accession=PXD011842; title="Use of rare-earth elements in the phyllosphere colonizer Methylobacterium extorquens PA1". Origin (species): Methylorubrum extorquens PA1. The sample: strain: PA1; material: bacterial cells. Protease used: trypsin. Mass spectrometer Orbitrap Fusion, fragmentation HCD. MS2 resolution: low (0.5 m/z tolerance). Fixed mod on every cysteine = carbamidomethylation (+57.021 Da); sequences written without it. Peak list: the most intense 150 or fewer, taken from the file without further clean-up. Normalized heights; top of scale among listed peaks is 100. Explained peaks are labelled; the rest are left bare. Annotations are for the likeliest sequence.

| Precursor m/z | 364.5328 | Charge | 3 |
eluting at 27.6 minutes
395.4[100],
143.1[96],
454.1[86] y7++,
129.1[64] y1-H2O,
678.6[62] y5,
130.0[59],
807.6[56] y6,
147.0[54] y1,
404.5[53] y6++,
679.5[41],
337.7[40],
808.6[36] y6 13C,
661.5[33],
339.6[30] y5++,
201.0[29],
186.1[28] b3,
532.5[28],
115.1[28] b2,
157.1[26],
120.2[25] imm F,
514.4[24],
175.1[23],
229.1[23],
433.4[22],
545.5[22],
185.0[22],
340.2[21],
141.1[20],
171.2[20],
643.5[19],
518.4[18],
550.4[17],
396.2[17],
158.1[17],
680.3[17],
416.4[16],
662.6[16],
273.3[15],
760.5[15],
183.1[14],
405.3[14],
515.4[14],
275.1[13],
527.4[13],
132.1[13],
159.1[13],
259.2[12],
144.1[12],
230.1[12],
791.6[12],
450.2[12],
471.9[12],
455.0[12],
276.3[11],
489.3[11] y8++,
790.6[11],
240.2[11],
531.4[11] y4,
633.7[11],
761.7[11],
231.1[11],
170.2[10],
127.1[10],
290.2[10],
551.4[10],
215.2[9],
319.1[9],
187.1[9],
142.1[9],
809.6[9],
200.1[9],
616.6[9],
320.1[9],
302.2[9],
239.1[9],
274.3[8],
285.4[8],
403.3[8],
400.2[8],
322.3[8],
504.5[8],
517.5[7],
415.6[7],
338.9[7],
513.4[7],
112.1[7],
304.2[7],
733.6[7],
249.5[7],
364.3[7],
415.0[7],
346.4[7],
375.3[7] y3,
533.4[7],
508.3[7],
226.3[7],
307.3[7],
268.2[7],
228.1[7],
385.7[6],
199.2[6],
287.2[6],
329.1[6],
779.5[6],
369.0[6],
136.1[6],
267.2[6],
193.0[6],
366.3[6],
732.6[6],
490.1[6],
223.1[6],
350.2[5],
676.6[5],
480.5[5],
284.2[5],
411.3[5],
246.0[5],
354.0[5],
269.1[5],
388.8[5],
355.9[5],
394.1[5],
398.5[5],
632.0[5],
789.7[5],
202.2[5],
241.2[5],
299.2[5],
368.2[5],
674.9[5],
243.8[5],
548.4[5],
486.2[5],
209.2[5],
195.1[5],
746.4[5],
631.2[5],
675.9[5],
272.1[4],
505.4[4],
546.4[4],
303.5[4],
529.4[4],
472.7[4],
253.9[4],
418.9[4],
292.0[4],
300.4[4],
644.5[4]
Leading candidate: GGAVEFRVEK (99%)
Formula: C48H78N14O15 | Explained intensity: 25% | Bond coverage: 7 of 9 | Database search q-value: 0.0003 | Protein: Large ribosomal subunit protein uL1 (rplA, A9W8M1) | Protein's organism: Methylorubrum extorquens